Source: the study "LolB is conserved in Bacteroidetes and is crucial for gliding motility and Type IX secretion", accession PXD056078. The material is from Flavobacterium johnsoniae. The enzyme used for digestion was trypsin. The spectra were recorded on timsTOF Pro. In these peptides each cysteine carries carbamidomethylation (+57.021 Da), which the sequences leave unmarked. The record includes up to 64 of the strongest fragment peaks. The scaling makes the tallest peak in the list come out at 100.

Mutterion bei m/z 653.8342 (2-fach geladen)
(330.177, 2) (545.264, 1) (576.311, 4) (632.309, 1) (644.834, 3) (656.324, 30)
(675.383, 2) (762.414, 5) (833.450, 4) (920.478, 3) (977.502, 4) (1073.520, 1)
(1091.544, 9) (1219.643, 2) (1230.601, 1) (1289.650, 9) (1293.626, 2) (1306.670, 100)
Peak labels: 576.311 -> y5, 675.383 -> y6, 762.414 -> y7, 833.450 -> y8, 920.478 -> y9, 977.502 -> y10, 1091.544 -> y11, 1219.643 -> y12, 330.177 -> b3, 545.264 -> b6, 632.309 -> b7, 1073.520 -> y11-H2O, 644.834 -> p-H2O++, 1306.670 -> p
What it could be:
- SKNGSASVSSVQR | highly likely
Mods: none
Matched intensity: 76%
Backbone bonds with an ion: 8 of 12
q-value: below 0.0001
Taxon: Flavobacterium johnsoniae
Neutral mass: 1305.654 Da
Residues the ladder does not order: S9-R13